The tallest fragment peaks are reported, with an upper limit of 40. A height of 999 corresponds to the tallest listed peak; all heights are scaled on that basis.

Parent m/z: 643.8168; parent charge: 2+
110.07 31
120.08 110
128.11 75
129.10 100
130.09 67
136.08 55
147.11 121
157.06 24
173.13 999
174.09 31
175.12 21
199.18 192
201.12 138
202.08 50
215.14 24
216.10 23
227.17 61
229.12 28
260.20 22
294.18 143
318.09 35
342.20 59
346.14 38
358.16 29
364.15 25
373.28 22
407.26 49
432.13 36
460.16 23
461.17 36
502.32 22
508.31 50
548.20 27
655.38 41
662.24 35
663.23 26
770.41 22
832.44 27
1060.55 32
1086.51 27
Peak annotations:
- 147.11: y1
- 294.18: y2
- 407.26: y3
- 508.31: y4
- 655.38: y5
- 770.41: y6
- 1086.51: y9
- 201.12: b2
- 129.10: y1-H2O
- 130.09: y1-NH3
- 173.13: a2
- 174.09: int. NS-CO
- 202.08: int. NS
- 215.14: int. TI
- 318.09: int. SDD
- 346.14: int. DFT-H2O
- 364.15: int. DFT
- 432.13: int. NSDD
- 120.08: immonium F
Possible sequences:
#1 SINSDDFTIFK - 0.99
PTMs: none | Elemental formula: C58H87N13O20 | Calculated mass: 1285.6190 Da | Precursor mass error: +0.0 ppm | Protein match: Parasite-infected erythrocyte surface protein (PF3D7_0103900, Q8I2A1) | Location: 243-253 | Order not fixed by the main ion series: S1-I2, N3-D5

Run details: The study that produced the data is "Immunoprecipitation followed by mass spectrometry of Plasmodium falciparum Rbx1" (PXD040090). Biological source: Plasmodium falciparum 3D7. Recorded for this sample: genotype: episomal PfRbx1-myc expression; treatment: Myc-Trap immunoprecipitation; extract: anti-Myc immunoprecipitate eluate. The digestion used trypsin. MS2 spectra: HCD, acquired on Q Exactive HF.